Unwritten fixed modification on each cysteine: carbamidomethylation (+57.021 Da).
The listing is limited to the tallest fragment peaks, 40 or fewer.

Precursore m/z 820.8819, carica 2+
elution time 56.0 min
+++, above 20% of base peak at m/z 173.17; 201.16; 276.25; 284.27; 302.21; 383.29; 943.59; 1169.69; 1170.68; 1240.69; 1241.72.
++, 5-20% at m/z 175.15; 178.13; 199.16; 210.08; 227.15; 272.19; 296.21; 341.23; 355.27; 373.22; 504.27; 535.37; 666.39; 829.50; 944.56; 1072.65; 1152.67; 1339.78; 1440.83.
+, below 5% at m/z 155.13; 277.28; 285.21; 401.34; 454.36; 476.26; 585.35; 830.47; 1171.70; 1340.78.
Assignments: 175.15 (y1); 276.25 (y2); 535.37 (y5); 666.39 (y6); 829.50 (y7); 943.59 (y8); 1072.65 (y9); 1169.69 (y10); 585.35 (y10(2+)); 1240.69 (y11); 1339.78 (y12); 1440.83 (y13); 201.16 (b2); 302.21 (b3); 401.34 (b4); 1152.67 (y10-NH3); 284.27 (b3-H2O); 383.29 (b4-H2O); 454.36 (b5-H2O); 173.17 (a2); 830.47 (y7+i); 944.56 (y8+i); 1170.68 (y10+i); 1241.72 (y11+i); 1340.78 (y12+i)
Proposed peptide: SITVAPENYMGSDTR
Match probability: 99%
Molecular formula: C68H109N19O26S | Monoisotopic mass: 1639.7512 Da | Bond coverage: 11 of 14 | Precursor neutral mass: 1639.749 Da | Residues the ladder does not order: S1-I2, G11-D13

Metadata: Protein cleavage by trypsin. The data were collected using HCD fragmentation. Fragment masses are of low resolution, good to about 0.5 m/z.